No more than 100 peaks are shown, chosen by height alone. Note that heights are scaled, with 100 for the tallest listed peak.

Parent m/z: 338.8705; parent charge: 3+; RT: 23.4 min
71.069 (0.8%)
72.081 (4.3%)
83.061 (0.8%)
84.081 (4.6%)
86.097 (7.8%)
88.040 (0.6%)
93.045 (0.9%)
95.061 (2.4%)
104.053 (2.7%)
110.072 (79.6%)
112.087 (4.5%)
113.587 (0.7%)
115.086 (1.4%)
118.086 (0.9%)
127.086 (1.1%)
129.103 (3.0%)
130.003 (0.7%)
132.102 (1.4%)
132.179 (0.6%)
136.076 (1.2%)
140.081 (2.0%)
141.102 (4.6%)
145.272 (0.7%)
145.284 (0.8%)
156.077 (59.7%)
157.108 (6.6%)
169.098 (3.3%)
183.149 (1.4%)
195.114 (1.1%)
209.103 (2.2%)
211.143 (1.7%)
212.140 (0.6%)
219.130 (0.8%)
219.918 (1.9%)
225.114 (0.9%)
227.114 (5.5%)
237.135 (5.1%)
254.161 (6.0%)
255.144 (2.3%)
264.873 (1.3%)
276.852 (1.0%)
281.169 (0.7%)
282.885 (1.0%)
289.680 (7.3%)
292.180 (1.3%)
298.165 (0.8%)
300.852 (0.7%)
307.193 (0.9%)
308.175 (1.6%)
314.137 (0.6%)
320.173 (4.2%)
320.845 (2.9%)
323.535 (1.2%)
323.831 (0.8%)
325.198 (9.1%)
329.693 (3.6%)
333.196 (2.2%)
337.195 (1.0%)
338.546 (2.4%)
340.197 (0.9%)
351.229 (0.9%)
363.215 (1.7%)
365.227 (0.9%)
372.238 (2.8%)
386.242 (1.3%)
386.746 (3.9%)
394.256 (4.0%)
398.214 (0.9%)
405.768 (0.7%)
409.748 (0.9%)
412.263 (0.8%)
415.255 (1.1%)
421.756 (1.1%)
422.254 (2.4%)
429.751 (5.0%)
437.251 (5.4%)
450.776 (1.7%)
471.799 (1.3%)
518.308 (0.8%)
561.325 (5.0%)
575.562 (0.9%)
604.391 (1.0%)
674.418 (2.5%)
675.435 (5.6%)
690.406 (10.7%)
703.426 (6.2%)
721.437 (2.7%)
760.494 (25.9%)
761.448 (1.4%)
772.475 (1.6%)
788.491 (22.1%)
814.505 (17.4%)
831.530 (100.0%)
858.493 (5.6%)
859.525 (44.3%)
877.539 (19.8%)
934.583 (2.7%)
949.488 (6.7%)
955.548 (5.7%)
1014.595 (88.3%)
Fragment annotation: y1 +H 156.077; y2 +A 227.114; y4 +PL 437.251; y4^2 219.130; y6 +PR 690.406; y7 +A 761.448; y8 +P 858.493; y8^2 429.751; b2 +RP 254.161; b3 +A 325.198; b4 +P 422.254; b5^2 +R 289.680; b7 +PL 788.491; b8 +A 859.525; y2-18 209.103; y6-17^2 337.195; b2-17 237.135; b3-17 308.175; b5-17 561.325; b5-17^2 281.169; b6-17^2 329.693; b8-17^2 421.756; a4 394.256; a7 760.494; a8 831.530; prec-17^3 333.196; prec 1014.595; int PA-28 141.102; int PA 169.098; int PL-28 183.149; int PL 211.143; immonium L/I 86.097; immonium H 110.072; immonium R-17 112.087
Putative peptide: RPAPRPLAH [near certain]
Elemental formula: C45H75N17O10
Theoretical neutral mass: 1013.5883 Da
Mass error: +1.4 ppm
Cleavages seen: 7 of 8
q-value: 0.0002
Protein: Oligophrenin-1 (OPHN1, O60890)
Location: 708-716
Organism: Homo sapiens
Neutral mass: 1013.590 Da
Order not shown by the fragments: P6-L7

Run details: The sample comes from Homo sapiens. Sample details: extract: MHC class I immunoprecipitated peptides. Which protease was used? None; the peptides were measured undigested. These spectra were measured on orbitrap.